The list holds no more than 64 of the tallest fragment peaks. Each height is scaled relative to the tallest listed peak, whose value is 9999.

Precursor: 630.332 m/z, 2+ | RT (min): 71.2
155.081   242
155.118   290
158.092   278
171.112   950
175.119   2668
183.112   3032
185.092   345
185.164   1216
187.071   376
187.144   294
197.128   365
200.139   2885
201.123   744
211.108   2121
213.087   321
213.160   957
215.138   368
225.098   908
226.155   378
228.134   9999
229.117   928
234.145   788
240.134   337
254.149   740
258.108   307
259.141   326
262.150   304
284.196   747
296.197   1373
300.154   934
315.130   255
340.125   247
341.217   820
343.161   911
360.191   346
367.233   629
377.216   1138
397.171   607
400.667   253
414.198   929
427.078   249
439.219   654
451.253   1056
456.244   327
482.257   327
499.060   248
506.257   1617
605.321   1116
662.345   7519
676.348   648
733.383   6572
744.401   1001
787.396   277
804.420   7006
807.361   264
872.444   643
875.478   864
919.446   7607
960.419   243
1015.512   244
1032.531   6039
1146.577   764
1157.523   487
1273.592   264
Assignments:
175.119	y1 +R
377.216	y3 +TT
506.257	y4 +E
605.321	y5 +V
662.345	y6 +G
733.383	y7 +A
804.420	y8 +A
919.446	y9 +D
1032.531	y10 +L
1146.577	y11 +N
228.134	b2 +LN
341.217	b3 +L
456.244	b4 +D
158.092	y1-NH3
259.141	y2-NH3
360.191	y3-NH3
787.396	y8-NH3
1015.512	y10-NH3
211.108	b2-NH3
439.219	b4-NH3
200.139	a2
187.071	DA internal
201.123	LD-CO internal
229.117	LD internal
258.108	DAA internal
300.154	LDA internal
315.130	DAAG internal
343.161	NLD internal
414.198	NLDA internal
Best hit: LNLDAAGVETTR
Conf.: firm
Other contenders: -
Elemental formula: C52H90N16O20; Calculated monoisotopic mass: 1258.6517 Da; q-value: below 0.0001; Protein: Mercuric reductase, putative (SPO0540, Q5LW03); Residues: 271-282; Organism: Ruegeria pomeroyi; Measured neutral mass: 1258.649 Da; Order not fixed by the main ion series: none

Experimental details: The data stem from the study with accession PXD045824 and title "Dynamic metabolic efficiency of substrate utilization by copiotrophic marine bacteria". The study covers Alteromonas macleodii and Ruegeria pomeroyi DSS-3. Recorded for this sample: strain: DSS-3; material: cells; medium: acetate. Peptides were generated by digestion with trypsin. Spectra were acquired on Orbitrap Fusion.